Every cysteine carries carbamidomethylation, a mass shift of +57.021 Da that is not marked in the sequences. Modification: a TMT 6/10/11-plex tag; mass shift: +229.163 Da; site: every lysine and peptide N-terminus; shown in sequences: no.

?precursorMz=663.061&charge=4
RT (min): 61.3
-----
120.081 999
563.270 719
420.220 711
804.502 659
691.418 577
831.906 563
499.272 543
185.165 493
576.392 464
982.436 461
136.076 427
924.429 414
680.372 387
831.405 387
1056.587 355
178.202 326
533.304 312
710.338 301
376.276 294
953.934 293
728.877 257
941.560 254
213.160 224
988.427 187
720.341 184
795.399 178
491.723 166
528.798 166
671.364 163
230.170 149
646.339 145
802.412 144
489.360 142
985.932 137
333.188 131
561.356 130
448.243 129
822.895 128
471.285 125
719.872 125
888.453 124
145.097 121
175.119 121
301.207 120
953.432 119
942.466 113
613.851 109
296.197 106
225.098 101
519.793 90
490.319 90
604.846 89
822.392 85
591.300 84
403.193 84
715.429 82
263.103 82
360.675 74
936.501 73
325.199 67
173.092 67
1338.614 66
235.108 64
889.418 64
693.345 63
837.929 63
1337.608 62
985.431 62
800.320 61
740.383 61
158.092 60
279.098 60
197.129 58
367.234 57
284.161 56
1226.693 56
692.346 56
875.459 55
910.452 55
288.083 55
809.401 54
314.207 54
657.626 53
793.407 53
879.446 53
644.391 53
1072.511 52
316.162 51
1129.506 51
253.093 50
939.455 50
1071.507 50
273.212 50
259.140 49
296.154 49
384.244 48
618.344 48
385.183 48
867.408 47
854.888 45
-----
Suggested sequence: AM[Oxidation]DFYDPARHEEFDFISGTR
Estimated probability: 0.99
Close rivals: none found
Mods: oxidation on M2
Chemical formula: C115[13C]4H170N29[15N]O37S
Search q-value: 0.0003
Measured neutral mass: 2648.215 Da
Interpreted peaks: 120.081 [F immonium]; 136.076 [Y immonium]; 158.092 [y1-NH3]; 175.119 [y1]; 230.170 [intact tag]; 259.140 [y2-NH3]; 273.212 [a1]; 301.207 [b1]; 316.162 [y3-NH3]; 325.199 [internal PAR]; 333.188 [y3]; 384.244 [b2-CH4SO]; 403.193 [y4-NH3]; 420.220 [y4]; 448.243 [b2]; 499.272 [b3-CH4SO]; 533.304 [y5]; 563.270 [b3]; 591.300 [internal PARHE]; 646.339 [b4-CH4SO]; 680.372 [y6]; 710.338 [b4]; 720.341 [internal PARHEE]; 795.399 [y7]; 809.401 [b5-CH4SO]; 822.392 [y14-H2O++]; 822.895 [y14-NH3++]; 831.405 [y14++]; 831.906 [y14++ M+1]; 924.429 [b6-CH4SO]; 942.466 [y8]; 985.431 [b14++]; 985.932 [b14++ M+1]; 988.427 [b6]; 1071.507 [y9]; 1072.511 [y9 M+1]; 1337.608 [y11]; 1338.614 [y11 M+1]

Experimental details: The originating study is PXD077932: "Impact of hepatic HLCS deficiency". Biological source: Mus musculus. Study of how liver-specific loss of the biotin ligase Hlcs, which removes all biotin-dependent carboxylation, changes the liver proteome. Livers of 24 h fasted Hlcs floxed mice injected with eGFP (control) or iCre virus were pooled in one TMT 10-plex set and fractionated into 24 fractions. Sample conditions: run type: fraction series; material: liver; genotype: Hlcs floxed; time: 24 h fasted; tmt mix: eGFP-injected control and iCre-injected Hlcs liver knockout; fraction: 16. The digest was prepared with trypsin. Instrument: Orbitrap Fusion Lumos (fragmentation by HCD).